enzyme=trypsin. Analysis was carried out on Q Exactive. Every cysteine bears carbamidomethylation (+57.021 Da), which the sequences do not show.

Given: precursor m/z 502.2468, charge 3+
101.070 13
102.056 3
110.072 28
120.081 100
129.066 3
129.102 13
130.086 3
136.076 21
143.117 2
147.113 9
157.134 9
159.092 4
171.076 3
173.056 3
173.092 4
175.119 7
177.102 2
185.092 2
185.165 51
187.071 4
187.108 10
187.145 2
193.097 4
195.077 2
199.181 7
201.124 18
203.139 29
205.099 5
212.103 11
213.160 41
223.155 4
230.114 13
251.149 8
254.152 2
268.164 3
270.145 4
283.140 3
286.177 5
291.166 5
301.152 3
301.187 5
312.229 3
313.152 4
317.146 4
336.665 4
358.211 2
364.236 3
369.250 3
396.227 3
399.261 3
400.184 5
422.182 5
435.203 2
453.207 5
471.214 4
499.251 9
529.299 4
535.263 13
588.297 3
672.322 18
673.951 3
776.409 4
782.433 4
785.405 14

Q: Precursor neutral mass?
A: The calculation (m/z − 1.00728) × 3 returns 1503.719 Da.

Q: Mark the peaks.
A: {"175.12": "y(1)", "422.18": "y(3)", "535.26": "y(4)", "672.32": "y(5)", "336.67": "y(5)^2", "785.41": "y(6)", "205.10": "b(2)", "177.10": "a(2)", "364.24": "int LLH", "102.06": "imm E", "110.07": "imm H", "120.08": "imm F"}

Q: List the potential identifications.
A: FGDGETLLHICSR (prob. 99%)

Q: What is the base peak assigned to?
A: The ion observed at m/z 120.081 is imm F. It represents the immonium ion of phenylalanine.

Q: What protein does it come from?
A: Ankyrin repeat-containing protein (TPE_0240, S6A2J8, Treponema pedis), residues 243 to 255.

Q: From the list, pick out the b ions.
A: b2.

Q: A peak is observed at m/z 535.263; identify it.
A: That peak, m/z 535.263, is y(4): the last 4 residues (ICSR), charge 1+.